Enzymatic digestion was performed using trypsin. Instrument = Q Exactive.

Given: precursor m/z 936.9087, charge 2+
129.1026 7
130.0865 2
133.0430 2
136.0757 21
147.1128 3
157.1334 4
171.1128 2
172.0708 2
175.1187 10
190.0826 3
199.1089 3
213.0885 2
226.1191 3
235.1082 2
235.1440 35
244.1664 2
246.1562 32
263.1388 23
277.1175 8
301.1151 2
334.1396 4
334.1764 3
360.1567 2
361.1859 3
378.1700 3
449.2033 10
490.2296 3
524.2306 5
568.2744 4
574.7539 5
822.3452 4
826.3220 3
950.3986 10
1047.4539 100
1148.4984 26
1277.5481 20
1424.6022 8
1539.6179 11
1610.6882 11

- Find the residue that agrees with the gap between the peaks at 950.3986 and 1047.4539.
  gap=97.0553; residue=proline (P); residue mass=97.0528

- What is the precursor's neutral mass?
  A neutral mass of 1871.803 Da follows from (m/z − 1.00728) × 2.

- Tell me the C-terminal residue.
  The residue is arginine (R).

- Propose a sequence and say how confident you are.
  YVADFETPGAC(cam)TAEDAR (0.99)

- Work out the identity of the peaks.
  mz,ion
175.1187,y1 +R
246.1562,y2 +A
361.1859,y3 +D
490.2296,y4 +E
822.3452,y7 +C(cam)TA
950.3986,y9 +GA
1047.4539,y10 +P
524.2306,y10^2+
1148.4984,y11 +T
574.7539,y11^2+
1277.5481,y12 +E
1424.6022,y13 +F
1610.6882,y15 +AD
263.1388,b2 +YV
334.1764,b3 +A
449.2033,b4 +D
235.1440,a2
171.1128,int. VA
199.1089,int. TP
226.1191,int. PGA
277.1175,int. FE
334.1396,int. ADF
133.0430,imm(C(cam))
136.0757,imm(Y)

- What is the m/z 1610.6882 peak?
  m/z 1610.6882 is labelled y15, which refers to the last 15 residues (ADFETPGACTAEDAR), charge 1+.

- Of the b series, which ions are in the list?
  b2, b3 and b4.